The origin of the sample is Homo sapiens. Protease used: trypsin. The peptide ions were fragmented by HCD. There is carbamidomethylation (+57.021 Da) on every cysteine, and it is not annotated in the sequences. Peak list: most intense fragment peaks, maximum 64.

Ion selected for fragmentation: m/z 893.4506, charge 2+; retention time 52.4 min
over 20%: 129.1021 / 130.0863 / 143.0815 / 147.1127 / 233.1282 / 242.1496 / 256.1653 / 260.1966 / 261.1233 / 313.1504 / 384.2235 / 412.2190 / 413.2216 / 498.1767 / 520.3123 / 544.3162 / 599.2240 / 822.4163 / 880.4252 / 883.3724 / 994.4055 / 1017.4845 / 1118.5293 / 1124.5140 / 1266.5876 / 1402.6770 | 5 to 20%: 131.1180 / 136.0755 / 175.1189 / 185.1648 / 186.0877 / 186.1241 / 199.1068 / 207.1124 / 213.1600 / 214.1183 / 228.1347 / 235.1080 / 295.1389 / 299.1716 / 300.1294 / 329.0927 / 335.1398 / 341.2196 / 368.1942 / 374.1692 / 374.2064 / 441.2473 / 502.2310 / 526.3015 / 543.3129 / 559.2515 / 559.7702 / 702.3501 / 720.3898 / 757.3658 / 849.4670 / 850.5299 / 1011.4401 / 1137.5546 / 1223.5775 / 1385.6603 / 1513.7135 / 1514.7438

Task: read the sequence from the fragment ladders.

A neutral mass of 1784.887 Da follows from the precursor at m/z 893.4506 with charge 2+.

y fragments, read from the C-terminus, starting with one water and one proton (19.018):
y1 147.1127: +128.0949 = K
y2 260.1966: +113.0839 = L/I
y4 520.3123: +260.1157 = perhaps L/I + M(+15.99), or P + Y (order unknown)
y6 720.3898: +200.0775 = perhaps A + E (order unknown)
y7 880.4252: +160.0354 = C(+57.02)
y8 1017.4845: +137.0593 = H
y9 1118.5293: +101.0448 = T
y ion 1402.6770: +284.1477 = perhaps Q + R (order unknown)
Going from the last y ion to the whole peptide (MH+): 383.22 = an unread stretch

Here is the b series, read from the N-terminus and starting from a proton (1.007):
b ion 143.0815: +142.0742 = perhaps A + A
b ion 256.1653: +113.0838 = L/I
b ion 384.2235: +128.0582 = Q
b ion 441.2473: +57.0238 = G
b ion 1137.5546: +696.3073 = an unread stretch
b ion 1266.5876: +129.0330 = E

Between the cleavages of b 441.2473 and y 1118.5293, by the precursor mass: 227.12 = perhaps A + R, or L/I + N, or Q + V (order unknown)
Between the cleavages of b 1137.5546 and y 720.3898, by the precursor mass: 71.04 = A

Together the steps give <gap 142.0742>LQG<gap 227.12>THCAE<gap 260.1157>LK, with each open stretch written as its mass. Read L as L or I.

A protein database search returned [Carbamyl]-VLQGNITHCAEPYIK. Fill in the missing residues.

142.0742 Da is [Carbamyl]-V, whose residues add up to 142.074.
227.12 Da is NI, whose residues add up to 227.127.
260.1157 Da is PY, whose residues add up to 260.116.
Total: 1784.888 Da calculated, 1784.887 Da from the precursor.

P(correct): 99%
Assignments: 520.3123 -> y4+; 260.1966 -> y2+; 147.1127 -> y1+; 143.0815 -> b1+; 261.1233 -> internal-PY; 1402.6770 -> y12+; 256.1653 -> b2+; 1118.5293 -> y9+; 1266.5876 -> b11+; 242.1496 -> internal-LQ; 384.2235 -> b3+; 233.1282 -> internal-PY-CO; 880.4252 -> y7+; 129.1021 -> y1-H2O+; 1017.4845 -> y8+; 130.0863 -> y1-NH3+; 498.1767 -> internal-HCAE; 822.4163 -> y14++; 136.0755 -> Y immonium; 374.2064 -> internal-PYI; 720.3898 -> y6+; 1513.7135 -> y13-NH3+; 300.1294 -> internal-QGN; 441.2473 -> b4+; 228.1347 -> internal-NI; 186.0877 -> internal-QG; 1385.6603 -> y12-NH3+; 757.3658 -> y13-NH3++; 299.1716 -> internal-LQG; 1137.5546 -> b10+; 559.7702 -> y9++